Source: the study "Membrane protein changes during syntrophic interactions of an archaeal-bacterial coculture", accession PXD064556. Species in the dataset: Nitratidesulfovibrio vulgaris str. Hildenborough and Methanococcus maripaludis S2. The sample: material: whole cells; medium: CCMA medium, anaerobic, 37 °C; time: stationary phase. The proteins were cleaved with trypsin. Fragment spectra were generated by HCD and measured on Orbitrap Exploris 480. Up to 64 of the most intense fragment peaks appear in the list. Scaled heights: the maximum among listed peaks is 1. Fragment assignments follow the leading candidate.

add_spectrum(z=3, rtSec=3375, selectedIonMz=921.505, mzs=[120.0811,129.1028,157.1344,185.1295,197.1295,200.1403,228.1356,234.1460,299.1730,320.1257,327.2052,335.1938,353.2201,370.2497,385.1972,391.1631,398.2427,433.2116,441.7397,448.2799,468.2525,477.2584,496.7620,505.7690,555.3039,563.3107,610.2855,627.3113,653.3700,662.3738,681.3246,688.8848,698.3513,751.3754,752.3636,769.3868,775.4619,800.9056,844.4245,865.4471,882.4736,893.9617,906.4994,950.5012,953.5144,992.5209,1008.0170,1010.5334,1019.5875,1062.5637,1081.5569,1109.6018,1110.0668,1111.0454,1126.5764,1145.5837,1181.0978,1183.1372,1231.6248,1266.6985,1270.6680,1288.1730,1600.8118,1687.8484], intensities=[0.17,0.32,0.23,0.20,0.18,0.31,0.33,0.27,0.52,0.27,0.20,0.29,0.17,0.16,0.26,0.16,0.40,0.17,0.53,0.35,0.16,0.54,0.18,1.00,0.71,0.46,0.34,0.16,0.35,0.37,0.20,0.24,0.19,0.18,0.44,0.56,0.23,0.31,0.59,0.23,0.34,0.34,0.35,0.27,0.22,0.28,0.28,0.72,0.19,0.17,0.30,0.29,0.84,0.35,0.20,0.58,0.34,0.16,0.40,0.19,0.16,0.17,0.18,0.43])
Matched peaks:
129.1028	y1-H2O
157.1344	a2
185.1295	b2
234.1460	y2
299.1730	b3
370.2497	a4
398.2427	b4
1019.5875	y9-NH3
1062.5637	y20^2
1183.1372	y22^2
1266.6985	y11
Best candidate: AINVLQTAAAVSDEITEEIVYKVASK, probable
Matched intensity: 14% | Protein match: Replication factor C small subunit (rfcS, Q6M044) | Location: 198-223 | Protein's organism: Methanococcus maripaludis | Order not shown by the fragments: A1-I2, L5-Q6, T7-I15, T16-A24, S25-K26
Looks chimeric with: QVVDNAAALAGVLTAAGFDLVSGGTDNHLMLVDLTSK (4+), giving b2 228.1356, b3 327.2052, y3 335.1938, y4 448.2799, y5 563.3107, b6 627.3113, y6 662.3738, b7 698.3513, b8 769.3868, y7 775.4619, b9 882.4736, y8 906.4994, b10 953.5144, b11 1010.5334, b12 1109.6018, y15 1600.8118, y16 1687.8484